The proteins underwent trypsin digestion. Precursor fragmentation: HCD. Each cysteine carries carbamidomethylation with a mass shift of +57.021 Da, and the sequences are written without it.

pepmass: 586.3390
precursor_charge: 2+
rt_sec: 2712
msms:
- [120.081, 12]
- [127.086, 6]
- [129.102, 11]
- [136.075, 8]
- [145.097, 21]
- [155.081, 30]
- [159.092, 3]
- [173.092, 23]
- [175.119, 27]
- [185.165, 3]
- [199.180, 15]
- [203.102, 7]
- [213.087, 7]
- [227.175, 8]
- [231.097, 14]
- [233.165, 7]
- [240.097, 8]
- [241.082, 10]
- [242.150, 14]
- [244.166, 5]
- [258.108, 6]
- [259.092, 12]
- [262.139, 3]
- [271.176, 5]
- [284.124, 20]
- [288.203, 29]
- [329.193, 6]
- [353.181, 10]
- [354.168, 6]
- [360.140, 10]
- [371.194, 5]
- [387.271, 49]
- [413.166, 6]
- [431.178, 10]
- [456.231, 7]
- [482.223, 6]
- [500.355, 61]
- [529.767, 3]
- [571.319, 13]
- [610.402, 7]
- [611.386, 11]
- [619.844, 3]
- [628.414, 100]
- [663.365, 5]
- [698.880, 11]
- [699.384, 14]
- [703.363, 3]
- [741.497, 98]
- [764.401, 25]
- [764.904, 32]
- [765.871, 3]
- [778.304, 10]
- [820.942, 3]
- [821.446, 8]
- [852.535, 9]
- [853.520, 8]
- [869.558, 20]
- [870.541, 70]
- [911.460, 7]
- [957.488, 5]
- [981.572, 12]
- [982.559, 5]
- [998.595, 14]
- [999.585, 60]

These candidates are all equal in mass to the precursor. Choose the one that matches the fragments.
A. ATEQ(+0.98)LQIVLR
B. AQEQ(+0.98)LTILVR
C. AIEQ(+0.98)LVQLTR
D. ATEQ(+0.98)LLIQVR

Option A.

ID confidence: 0.99
Peak identities: y1 +R = 175.119 | y2 +L = 288.203 | y3 +V = 387.271 | y4 +I = 500.355 | y5 +Q = 628.414 | y6 +L = 741.497 | y7 +Q(+0.98) = 870.541 | y8 +E = 999.585 | b2 +AT = 173.092 | b4 +EQ(+0.98) = 431.178 | y2-17 = 271.176 | y5-17 = 611.386 | y7-17 = 853.520 | y8-18 = 981.572 | y8-17 = 982.559 | b2-18 = 155.081 | b3-18 = 284.124 | b4-18 = 413.166 | a2 = 145.097 | internal TE-28 = 203.102 | internal TE-18 = 213.087 | internal TE = 231.097 | internal EQ(+0.98)-18 = 241.082 | internal LQ = 242.150 | internal EQ(+0.98) = 259.092 | internal TEQ(+0.98) = 360.140 | internal Q(+0.98)LQ = 371.194